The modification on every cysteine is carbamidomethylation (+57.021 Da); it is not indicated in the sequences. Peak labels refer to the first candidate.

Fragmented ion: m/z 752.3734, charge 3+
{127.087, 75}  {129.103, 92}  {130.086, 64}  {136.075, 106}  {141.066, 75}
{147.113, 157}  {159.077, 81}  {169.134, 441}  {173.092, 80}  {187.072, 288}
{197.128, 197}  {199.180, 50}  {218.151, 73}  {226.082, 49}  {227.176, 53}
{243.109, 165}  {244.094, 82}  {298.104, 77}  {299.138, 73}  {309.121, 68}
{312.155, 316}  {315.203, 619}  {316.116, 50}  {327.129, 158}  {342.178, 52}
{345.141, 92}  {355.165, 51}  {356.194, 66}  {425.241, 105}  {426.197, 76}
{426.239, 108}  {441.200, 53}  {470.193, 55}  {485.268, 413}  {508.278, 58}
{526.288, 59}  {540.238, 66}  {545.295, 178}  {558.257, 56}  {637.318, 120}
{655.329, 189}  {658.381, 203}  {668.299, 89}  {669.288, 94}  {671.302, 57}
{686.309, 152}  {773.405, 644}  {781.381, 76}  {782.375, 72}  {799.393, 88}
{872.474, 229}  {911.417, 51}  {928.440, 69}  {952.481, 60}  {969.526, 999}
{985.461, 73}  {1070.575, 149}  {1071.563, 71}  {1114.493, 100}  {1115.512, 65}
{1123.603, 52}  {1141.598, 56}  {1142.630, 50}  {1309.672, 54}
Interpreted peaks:
y1-H2O: 129.103
y1-NH3: 130.086
y1: 147.113
a2: 159.077
PV-CO internal: 169.134
AT internal: 173.092
b2: 187.072
PV internal: 197.128
y2: 218.151
b3-H2O: 226.082
NQ internal: 243.109
b3: 244.094
EGE-H2O internal: 298.104
PVN(+0.98) internal: 312.155
y3: 315.203
EGE internal: 316.116
b4-H2O: 327.129
VNQ internal: 342.178
b4: 345.141
NQI internal: 356.194
PVN(+0.98)L internal: 425.241
b5-H2O: 426.197
y4-H2O: 426.239
y9²⁺: 485.268
PVN(+0.98)LT internal: 526.288
b6-H2O: 540.238
y5: 545.295
b6: 558.257
y13-H2O²⁺: 655.329
y6: 658.381
b7-H2O: 668.299
b7-NH3: 669.288
b7: 686.309
y7: 773.405
b8-H2O: 781.381
b8-NH3: 782.375
b8: 799.393
y8: 872.474
b9-NH3: 911.417
b9: 928.440
y9: 969.526
b10: 985.461
y10: 1070.575
b11: 1114.493
y11-H2O: 1123.603
y13-H2O: 1309.672
Match: ADGTVNQIEGEATPVN(+0.98)LTEPAK [99%]
Modified residues: deamidation on N16; Elemental formula: C95H155N25O38; Calculated monoisotopic mass: 2254.0965 Da; Precursor error: +0.8 ppm; Share of listed intensity explained: 86%; Protein: Apolipoprotein D (APOD, P05090); Organism: Homo sapiens; Neutral mass: 2254.098 Da

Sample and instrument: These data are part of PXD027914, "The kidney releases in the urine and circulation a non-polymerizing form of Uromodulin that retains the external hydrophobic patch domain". Organism of origin: Homo sapiens. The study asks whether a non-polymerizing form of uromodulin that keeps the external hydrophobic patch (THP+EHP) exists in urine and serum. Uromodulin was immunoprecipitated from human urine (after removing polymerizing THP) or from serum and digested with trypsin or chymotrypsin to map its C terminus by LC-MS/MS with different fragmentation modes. Sample details: material: urine; method: Orbitrap Exploris 480, FAIMS 3 compensation voltages, 180 min gradient. The sample was digested using trypsin. The method of fragmentation was HCD.